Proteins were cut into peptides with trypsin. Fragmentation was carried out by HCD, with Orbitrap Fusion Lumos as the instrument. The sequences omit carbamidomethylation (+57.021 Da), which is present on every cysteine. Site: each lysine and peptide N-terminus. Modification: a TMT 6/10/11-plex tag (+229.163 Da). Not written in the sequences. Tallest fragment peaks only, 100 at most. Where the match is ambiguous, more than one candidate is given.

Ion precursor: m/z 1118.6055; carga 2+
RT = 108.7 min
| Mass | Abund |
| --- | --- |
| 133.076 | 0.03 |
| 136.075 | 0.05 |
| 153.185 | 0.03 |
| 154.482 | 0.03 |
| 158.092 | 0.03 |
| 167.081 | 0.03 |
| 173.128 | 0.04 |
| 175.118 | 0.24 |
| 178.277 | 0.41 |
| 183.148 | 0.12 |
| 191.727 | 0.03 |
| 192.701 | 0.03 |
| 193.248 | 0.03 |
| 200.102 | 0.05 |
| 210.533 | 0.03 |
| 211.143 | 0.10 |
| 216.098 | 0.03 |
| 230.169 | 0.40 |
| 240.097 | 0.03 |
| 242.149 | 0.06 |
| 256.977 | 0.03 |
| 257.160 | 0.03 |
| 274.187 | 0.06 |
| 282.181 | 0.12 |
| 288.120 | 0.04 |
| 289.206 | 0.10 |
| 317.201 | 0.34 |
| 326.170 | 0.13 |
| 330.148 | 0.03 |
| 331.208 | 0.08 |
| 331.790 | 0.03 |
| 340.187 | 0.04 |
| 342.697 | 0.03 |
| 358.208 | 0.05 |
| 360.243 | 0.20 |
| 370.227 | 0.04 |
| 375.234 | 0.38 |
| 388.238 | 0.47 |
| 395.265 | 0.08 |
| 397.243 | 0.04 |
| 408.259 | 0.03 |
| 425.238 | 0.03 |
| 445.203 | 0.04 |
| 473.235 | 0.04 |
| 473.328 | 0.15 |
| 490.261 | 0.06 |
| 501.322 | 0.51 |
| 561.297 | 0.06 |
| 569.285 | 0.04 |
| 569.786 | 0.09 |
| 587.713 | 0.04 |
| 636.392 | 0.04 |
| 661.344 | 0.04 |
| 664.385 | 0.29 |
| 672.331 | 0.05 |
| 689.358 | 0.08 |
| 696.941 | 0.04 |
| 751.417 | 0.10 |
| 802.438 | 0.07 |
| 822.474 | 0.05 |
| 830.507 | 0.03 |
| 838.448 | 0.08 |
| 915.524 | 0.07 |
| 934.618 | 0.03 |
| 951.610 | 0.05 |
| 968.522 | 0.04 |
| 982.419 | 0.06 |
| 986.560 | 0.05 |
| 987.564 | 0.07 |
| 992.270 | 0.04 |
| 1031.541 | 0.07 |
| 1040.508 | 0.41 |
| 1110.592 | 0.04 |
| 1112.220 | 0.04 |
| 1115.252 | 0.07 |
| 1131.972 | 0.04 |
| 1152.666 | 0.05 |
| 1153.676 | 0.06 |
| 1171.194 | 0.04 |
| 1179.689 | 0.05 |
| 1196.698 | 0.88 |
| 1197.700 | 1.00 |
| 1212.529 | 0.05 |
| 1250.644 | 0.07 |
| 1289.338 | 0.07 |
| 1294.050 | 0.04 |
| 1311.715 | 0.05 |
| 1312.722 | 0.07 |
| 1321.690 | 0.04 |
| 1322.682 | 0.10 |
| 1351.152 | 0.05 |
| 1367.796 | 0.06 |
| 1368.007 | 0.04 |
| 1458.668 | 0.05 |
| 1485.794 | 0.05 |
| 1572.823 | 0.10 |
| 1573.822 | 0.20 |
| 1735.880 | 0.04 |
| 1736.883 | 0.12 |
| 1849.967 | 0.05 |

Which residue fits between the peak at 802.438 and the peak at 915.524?
With a residue mass of 113.084, leucine or isoleucine (L/I) matches the gap of 113.086.

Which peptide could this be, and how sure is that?
SALYSSSDPLALLQADTVR - 0.99

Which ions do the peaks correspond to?
136.075 [immonium Y], 158.092 [y1-NH3], 175.118 [y1], 183.148 [internal-PL-CO], 200.102 [internal-QA], 211.143 [internal-PL], 230.169 [cleaved tag], 242.149 [internal-LQ], 257.160 [y2-NH3], 274.187 [y2], 282.181 [internal-PLA], 288.120 [internal-ADT], 289.206 [a1], 317.201 [b1], 326.170 [internal-DPL], 358.208 [y3-NH3], 360.243 [a2], 370.227 [b2-H2O], 375.234 [y3], 388.238 [b2], 395.265 [internal-PLAL], 473.235 [y4-NH3], 473.328 [a3], 490.261 [y4], 501.322 [b3], 561.297 [y5], 636.392 [a4], 664.385 [b4], 672.331 [y6-NH3], 689.358 [y6], 751.417 [b5], 802.438 [y7], 838.448 [b6], 915.524 [y8], 986.560 [y9], 1040.508 [b8], 1196.698 [y11], 1197.700 [y11 13C], 1250.644 [b10], 1311.715 [y12], 1312.722 [y12 13C], 1321.690 [b11], 1485.794 [y14], 1572.823 [y15], 1735.880 [y16]

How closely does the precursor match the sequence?
The theoretical value, m/z 1118.6048, yields a relative error of +0.7 ppm.

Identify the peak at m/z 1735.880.
Identity of m/z 1735.880: y16 - the last 16 residues (YSSSDPLALLQADTVR), charge 1+.